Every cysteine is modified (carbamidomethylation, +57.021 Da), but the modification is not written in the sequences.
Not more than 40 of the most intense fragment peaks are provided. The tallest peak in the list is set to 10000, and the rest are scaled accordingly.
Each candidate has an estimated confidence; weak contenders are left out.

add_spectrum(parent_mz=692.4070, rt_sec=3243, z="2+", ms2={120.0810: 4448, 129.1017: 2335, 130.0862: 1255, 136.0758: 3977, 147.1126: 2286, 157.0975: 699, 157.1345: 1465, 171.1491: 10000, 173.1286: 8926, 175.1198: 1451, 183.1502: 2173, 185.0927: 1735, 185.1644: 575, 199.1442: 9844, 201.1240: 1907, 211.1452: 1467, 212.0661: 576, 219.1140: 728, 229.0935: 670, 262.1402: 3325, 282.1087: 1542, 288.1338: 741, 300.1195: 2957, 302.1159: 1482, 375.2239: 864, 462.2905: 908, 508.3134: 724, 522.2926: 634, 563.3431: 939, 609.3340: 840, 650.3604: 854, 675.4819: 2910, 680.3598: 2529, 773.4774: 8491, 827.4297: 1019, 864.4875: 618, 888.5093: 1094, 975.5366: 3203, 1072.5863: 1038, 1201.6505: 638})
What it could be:
- VVLPSDPITTLTK (0.99)
Modified residues: none | Molecular formula: C63H110N14O20 | Share of listed intensity explained: 55% | Cleavages seen: 8 of 12 | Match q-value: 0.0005 | Source protein: Microtubule-associated protein 4 (Map4, P27546) | Position in protein: 418-430 | Stretches of unproven order: P7-I8, T10-T12
Peak assignments: 147.1126 y1, 462.2905 y4, 563.3431 y5, 773.4774 y7, 888.5093 y8, 975.5366 y9, 1072.5863 y10, 199.1442 b2, 129.1017 y1-H2O, 130.0862 y1-NH3, 171.1491 a2, 157.0975 int(PS-CO), 183.1502 int(LP-CO), 185.0927 int(PS), 211.1452 int(LP), 282.1087 int(PSD-H2O), 300.1195 int(PSD)

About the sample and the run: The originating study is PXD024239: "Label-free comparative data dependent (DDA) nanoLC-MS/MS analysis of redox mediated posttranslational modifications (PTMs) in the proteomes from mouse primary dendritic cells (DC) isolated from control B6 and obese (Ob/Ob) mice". The sample material stems from Mus musculus. Splenic dendritic cells (Flt3-L expanded) lysed; reduced (TCEP), alkylated (iodoacetamide), digested with Lys-C, trypsin and Glu-C; C18 desalted. Easy nLC 1000, 120 min gradient, Q Exactive HF positive DDA top15 HCD; technical duplicates. Digested with trypsin. Instrument used: Q Exactive HF.